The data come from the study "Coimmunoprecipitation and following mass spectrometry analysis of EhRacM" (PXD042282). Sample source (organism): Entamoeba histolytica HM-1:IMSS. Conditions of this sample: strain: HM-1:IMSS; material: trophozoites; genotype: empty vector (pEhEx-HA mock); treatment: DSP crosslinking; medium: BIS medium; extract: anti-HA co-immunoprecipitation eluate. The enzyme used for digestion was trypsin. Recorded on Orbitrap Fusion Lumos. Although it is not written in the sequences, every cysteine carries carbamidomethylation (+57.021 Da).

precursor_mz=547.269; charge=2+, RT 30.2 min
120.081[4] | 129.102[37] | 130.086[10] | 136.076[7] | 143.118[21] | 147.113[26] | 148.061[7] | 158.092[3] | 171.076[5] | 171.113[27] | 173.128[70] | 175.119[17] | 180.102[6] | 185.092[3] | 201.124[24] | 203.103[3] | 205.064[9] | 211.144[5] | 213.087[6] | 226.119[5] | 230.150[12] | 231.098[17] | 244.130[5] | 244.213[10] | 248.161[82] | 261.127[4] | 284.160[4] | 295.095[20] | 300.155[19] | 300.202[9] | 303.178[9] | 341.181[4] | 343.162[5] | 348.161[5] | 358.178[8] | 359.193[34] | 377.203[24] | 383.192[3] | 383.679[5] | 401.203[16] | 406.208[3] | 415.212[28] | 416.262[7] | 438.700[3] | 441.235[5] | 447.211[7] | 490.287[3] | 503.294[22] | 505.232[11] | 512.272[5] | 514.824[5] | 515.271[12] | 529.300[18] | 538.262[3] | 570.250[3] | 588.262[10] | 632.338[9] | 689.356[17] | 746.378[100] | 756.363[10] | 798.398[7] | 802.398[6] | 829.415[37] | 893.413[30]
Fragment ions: 175.119 is y1 +R; 303.178 is y2 +Q; 416.262 is y3 +I; 503.294 is y4 +S; 632.338 is y5 +E; 689.356 is y6 +G; 746.378 is y7 +G; 893.413 is y8 +M[Oxidation]; 447.211 is y8++; 201.124 is b2 +SL; 348.161 is b3 +M[Oxidation]; 158.092 is y1-NH3; 829.415 is y8-CH4SO; 415.212 is y8-CH4SO++; 438.700 is y8-NH3++; 284.160 is b3-CH4SO; 341.181 is b4-CH4SO; 173.128 is a2; 515.271 is precursor-CH4SO++; 538.262 is precursor-H2O++
Match: SLM[Oxidation]GGESIQR (99%)
Modifications: oxidation on M3
Formula: C43H76N14O17S
Theoretical neutral mass: 1092.5234 Da
Share of listed intensity explained: 43%
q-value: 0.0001
Precursor neutral mass: 1092.523 Da
Residues the ladder does not order: S1-L2